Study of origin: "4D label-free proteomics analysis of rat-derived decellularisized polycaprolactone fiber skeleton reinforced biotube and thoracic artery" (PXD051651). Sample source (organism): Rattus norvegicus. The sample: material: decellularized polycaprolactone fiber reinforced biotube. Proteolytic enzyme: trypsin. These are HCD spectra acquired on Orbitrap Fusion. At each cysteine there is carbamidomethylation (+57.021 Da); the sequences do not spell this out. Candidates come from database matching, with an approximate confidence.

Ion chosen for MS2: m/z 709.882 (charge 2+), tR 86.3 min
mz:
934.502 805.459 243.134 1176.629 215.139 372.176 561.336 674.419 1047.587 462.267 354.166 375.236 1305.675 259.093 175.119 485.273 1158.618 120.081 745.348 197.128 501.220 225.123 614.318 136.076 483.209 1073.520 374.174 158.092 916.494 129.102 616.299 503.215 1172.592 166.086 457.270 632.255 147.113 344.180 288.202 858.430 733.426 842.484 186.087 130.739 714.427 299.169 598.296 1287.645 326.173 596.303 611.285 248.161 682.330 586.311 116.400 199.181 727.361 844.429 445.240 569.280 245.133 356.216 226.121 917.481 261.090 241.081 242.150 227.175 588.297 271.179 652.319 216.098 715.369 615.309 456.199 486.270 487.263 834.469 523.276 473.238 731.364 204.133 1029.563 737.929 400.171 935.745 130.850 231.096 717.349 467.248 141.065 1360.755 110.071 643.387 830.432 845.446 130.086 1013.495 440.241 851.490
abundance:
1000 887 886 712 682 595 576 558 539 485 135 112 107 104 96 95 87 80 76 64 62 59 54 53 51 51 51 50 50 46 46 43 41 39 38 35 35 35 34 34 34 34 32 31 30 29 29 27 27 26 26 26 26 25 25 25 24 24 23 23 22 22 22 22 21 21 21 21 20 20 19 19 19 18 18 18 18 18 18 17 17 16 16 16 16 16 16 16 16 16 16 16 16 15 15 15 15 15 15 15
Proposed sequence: LEELEMLVSSLR
Assignment confidence: very high
Mods: none; Calculated monoisotopic mass: 1417.7487 Da; Intensity explained: 82%; Cleavages seen: 11 of 11; Precursor neutral mass: 1417.749 Da
Peak identities:
934.502,y8
805.459,y7
243.134,b2
1176.629,y10
215.139,a2
372.176,b3
561.336,y5
674.419,y6
1047.587,y9
462.267,y4
354.166,b3-H2O
375.236,y3
1305.675,y11
259.093,EE internal
175.119,y1
1158.618,y10-H2O
745.348,b6
501.220,EELE internal
225.123,b2-H2O
374.174,LEM internal
158.092,y1-NH3
916.494,y8-H2O
503.215,ELEM internal
344.180,a3
288.202,y2
858.430,b7
445.240,y4-NH3
245.133,ML internal
917.481,y8-NH3
261.090,EM internal
241.081,EE-H2O internal
271.179,y2-NH3
231.096,EE-CO internal
717.349,a6
467.248,b4-H2O
830.432,a7
Probably mixed in: NALQNIILYHLTPGVYIGK, charge 3, m/z 709.74; its peaks: y1 147.113, b2 186.087, y2 204.133, b3 299.169, y7 733.426, y8 834.469, y12 1360.755